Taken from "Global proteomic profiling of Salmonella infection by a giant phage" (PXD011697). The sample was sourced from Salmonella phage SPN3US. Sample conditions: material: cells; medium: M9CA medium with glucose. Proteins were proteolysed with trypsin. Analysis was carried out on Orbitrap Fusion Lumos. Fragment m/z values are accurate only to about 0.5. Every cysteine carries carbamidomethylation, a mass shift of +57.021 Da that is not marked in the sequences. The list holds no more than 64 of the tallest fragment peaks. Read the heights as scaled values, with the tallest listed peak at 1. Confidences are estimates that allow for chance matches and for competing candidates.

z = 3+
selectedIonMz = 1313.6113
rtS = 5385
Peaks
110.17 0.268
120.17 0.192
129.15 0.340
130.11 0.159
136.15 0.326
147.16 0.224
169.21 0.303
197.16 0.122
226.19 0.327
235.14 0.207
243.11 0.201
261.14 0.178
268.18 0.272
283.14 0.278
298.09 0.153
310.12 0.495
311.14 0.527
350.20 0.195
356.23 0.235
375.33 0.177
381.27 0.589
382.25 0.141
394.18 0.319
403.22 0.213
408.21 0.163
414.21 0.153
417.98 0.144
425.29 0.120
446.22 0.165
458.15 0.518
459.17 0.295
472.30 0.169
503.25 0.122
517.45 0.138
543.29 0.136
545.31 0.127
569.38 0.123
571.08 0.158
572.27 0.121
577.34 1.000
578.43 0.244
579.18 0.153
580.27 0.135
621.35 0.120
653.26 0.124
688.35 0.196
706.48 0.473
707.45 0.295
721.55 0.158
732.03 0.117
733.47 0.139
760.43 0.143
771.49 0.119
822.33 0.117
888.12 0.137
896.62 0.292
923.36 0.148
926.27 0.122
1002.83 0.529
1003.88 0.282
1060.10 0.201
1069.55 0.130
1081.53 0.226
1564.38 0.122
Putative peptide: YFM(ox)LNKPQGYVCSTDDPDHPTVLYFLDEPVAYK (0.90)
Modifications: oxidation on M3
Chemical formula: C181H260N40O55S2
Explained intensity: 49%
Bonds covered: 10 of 32
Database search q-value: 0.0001
Matched peaks: 110.17: H immonium, 120.17: F immonium, 129.15: y1-H2O, 136.15: Y immonium, 147.16: y1, 283.14: a2, 310.12: y2, 311.14: b2, 381.27: y3, 382.25: y3 13C, 458.15: b3, 543.29: a4, 577.34: y5, 578.43: y5 13C, 688.35: y6-H2O, 706.48: y6, 896.62: y15++, 1002.83: y17++ or b25+++, 1060.10: y18++, 1081.53: y9